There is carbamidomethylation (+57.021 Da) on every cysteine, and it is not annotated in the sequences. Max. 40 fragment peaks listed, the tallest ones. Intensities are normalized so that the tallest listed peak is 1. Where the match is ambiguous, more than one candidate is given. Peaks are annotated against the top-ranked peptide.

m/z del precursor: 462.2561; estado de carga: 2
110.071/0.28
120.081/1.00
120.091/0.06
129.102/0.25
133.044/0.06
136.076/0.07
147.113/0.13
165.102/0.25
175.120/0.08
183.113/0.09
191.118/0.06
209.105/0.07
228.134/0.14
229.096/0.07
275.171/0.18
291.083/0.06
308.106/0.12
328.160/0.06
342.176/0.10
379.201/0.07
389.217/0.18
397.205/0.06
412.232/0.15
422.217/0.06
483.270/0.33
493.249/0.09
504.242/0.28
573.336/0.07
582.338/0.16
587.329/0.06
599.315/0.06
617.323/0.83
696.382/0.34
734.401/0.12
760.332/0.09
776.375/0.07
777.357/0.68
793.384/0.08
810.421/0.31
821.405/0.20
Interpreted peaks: y1+ +K (147.113), y3+ +AG (275.171), y4+ +H (412.232), y5+ +A (483.270), y6+ +V (582.338), y7+ +N (696.382), y8+ +N (810.421), b2+ +LN (228.134), b3+ +N (342.176), y1-H2O+ (129.102), y8-NH3+ (793.384), y8-NH3++ (397.205), internal-NNV (328.160), internal-NVAH (422.217), imm(H) (110.071)
Candidates:
1) LNNVAHAGK (very strong)
Modifications: none
Error: -0.9 ppm
Matched intensity: 36%
Bond coverage: 7 of 8
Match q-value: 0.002
Precursor neutral mass: 922.498 Da
Residues the ladder does not order: A7-G8

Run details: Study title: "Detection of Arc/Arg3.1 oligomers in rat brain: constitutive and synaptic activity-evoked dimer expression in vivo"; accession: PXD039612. Sample source (organism): Rattus norvegicus. Proteins were proteolysed with trypsin. Measured on Orbitrap Exploris 480 (HCD).